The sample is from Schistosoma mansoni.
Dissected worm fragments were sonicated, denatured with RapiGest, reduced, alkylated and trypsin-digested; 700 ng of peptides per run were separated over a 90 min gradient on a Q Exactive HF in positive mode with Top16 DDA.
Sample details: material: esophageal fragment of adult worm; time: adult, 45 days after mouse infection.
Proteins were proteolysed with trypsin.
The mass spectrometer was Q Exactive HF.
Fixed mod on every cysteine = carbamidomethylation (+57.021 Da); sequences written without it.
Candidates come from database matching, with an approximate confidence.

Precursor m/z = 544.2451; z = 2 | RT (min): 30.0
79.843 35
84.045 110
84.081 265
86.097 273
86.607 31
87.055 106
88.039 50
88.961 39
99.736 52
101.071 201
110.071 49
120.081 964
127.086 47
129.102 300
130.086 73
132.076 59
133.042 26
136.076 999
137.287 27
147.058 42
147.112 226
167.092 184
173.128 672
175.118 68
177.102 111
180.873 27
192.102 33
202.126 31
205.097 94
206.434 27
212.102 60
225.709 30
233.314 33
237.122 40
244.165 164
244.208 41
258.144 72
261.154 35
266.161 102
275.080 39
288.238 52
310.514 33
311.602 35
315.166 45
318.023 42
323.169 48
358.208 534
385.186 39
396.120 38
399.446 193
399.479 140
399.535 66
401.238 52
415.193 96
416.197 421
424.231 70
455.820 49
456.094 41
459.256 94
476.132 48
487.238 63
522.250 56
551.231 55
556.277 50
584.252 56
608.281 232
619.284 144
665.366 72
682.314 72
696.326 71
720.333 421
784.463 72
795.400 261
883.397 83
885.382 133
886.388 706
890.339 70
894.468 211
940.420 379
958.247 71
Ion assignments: y_1 +K (147.11), y_2 +N (261.15), y_3 +P (358.21), y_4 +T (459.26), y_5 +C (619.28), y_6 +T (720.33), y_7 +Y (883.40), y_8 +G (940.42), b_2 +FG (205.10), y_1-H2O (129.10), y_1-NH3 (130.09), a_2 (177.10), imm K-NH3 (84.08), imm N (87.06), imm F (120.08), imm C(cam) (133.04), imm Y (136.08)
Putative peptide: FGYTCTPNK (prob. 99%)
Modifications: only the fixed ones | Elemental formula: C48H70N12O15S | Precursor neutral mass: 1086.476 Da | Stretches of unproven order: none